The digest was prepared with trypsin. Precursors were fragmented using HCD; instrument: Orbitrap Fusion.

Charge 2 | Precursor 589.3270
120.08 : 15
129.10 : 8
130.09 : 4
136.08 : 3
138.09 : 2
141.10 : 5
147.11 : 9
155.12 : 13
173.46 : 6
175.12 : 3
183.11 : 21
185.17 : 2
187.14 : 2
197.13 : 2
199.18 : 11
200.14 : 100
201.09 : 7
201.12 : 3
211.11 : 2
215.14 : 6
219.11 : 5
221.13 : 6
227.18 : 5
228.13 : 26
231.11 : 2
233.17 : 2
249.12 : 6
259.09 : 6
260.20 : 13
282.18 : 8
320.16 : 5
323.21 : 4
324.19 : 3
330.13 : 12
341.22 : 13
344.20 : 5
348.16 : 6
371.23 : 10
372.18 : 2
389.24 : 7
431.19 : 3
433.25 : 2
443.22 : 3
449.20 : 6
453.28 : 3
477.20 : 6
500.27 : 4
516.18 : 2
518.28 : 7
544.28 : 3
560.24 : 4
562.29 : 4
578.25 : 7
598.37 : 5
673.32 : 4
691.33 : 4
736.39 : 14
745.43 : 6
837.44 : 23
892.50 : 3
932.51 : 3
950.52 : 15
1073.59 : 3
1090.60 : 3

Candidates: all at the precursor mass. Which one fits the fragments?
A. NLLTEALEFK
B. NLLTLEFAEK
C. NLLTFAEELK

(C)
Matched b and y ions per candidate: 6 for A, 6 for B and 9 for C.

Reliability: 0.99
Peak labels: {"147.11": "y1", "260.20": "y2", "389.24": "y3", "518.28": "y4", "736.39": "y6", "837.44": "y7", "950.52": "y8", "228.13": "b2", "341.22": "b3", "129.10": "y1-18", "130.09": "y1-17", "371.23": "y3-18", "500.27": "y4-18", "932.51": "y8-18", "211.11": "b2-17", "323.21": "b3-18", "324.19": "b3-17", "200.14": "a2", "187.14": "internal LT-28", "197.13": "internal LT-18", "199.18": "internal LL-28", "201.09": "internal AE", "215.14": "internal LT", "219.11": "internal FA", "221.13": "internal TF-28", "227.18": "internal LL", "231.11": "internal TF-18", "249.12": "internal TF", "259.09": "internal EE", "320.16": "internal TFA", "330.13": "internal AEE", "348.16": "internal FAE", "372.18": "internal EEL", "433.25": "internal LTFA", "443.22": "internal AEEL", "449.20": "internal TFAE", "477.20": "internal FAEE", "120.08": "imm F"}